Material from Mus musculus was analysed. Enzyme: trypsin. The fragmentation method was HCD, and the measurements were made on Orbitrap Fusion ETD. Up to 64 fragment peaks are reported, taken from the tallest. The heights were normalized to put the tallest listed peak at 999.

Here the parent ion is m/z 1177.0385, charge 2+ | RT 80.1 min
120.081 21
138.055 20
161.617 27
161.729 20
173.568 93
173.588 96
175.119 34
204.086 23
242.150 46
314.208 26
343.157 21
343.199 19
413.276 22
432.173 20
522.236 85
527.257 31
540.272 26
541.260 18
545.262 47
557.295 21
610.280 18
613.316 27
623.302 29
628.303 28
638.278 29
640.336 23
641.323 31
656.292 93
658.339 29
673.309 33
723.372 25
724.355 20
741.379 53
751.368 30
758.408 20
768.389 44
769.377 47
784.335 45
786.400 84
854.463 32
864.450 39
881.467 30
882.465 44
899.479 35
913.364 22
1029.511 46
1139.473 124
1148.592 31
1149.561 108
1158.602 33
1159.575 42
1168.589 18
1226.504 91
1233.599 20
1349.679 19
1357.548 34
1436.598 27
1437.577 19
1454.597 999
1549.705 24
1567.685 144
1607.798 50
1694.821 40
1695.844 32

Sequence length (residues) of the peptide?
20 residues.

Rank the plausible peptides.
LQTTDNLLPMSPEEFDEMSR
Certainty: 99%

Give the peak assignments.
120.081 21 immonium F
138.055 20 ?
161.617 27 ?
161.729 20 ?
173.568 93 ?
173.588 96 ?
175.119 34 y1
204.086 23 ?
242.150 46 b2
314.208 26 ?
343.157 21 ?
343.199 19 b3
413.276 22 ?
432.173 20 internal-TTDN
522.236 85 y4
527.257 31 ?
540.272 26 ?
541.260 18 b5-H2O
545.262 47 ?
557.295 21 ?
610.280 18 ?
613.316 27 ?
623.302 29 ?
628.303 28 ?
638.278 29 ?
640.336 23 ?
641.323 31 ?
656.292 93 b6-NH3
658.339 29 ?
673.309 33 b6
723.372 25 ?
724.355 20 ?
741.379 53 ?
751.368 30 ?
758.408 20 a7
768.389 44 b7-H2O
769.377 47 b7-NH3
784.335 45 y6
786.400 84 b7
854.463 32 ?
864.450 39 ?
881.467 30 b8-H2O
882.465 44 b8-NH3
899.479 35 b8
913.364 22 y7
1029.511 46 ?
1139.473 124 y9
1148.592 31 ?
1149.561 108 ?
1158.602 33 ?
1159.575 42 ?
1168.589 18 ?
1226.504 91 y10
1233.599 20 ?
1349.679 19 ?
1357.548 34 y11
1436.598 27 y12-H2O
1437.577 19 y12-NH3
1454.597 999 y12
1549.705 24 ?
1567.685 144 y13
1607.798 50 ?
1694.821 40 ?
1695.844 32 ?